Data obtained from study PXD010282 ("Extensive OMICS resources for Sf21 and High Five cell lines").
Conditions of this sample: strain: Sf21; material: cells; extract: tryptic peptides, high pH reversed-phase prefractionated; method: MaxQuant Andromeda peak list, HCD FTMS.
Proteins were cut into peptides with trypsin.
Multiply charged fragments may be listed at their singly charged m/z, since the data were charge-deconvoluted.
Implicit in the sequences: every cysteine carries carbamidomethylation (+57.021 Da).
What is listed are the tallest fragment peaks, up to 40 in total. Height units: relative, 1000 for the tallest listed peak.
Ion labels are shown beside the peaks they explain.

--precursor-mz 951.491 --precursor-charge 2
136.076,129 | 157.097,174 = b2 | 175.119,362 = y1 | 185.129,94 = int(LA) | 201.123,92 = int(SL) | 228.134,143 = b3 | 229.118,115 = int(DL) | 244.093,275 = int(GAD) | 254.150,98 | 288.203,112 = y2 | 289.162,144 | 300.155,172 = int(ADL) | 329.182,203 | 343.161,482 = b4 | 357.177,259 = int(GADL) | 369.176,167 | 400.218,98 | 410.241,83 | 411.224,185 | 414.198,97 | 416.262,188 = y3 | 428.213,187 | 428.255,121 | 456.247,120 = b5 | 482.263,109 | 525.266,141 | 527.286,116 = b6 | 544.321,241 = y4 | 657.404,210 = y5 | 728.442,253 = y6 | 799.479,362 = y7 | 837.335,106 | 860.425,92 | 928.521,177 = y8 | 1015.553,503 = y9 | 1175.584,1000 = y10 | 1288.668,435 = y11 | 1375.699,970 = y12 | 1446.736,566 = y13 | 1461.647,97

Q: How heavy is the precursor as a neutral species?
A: 1900.967 Da, where the mass equals 2 times (m/z − 1.00728).

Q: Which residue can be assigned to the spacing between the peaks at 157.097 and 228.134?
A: The interval measures 71.037 and matches alanine (A), residue mass 71.037.

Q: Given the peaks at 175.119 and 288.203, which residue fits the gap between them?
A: The distance between the peaks is 113.084, which fits the residue mass of leucine or isoleucine (L/I), 113.084.

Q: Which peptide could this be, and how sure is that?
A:
- VGADLASLCSEAALQQIR: confident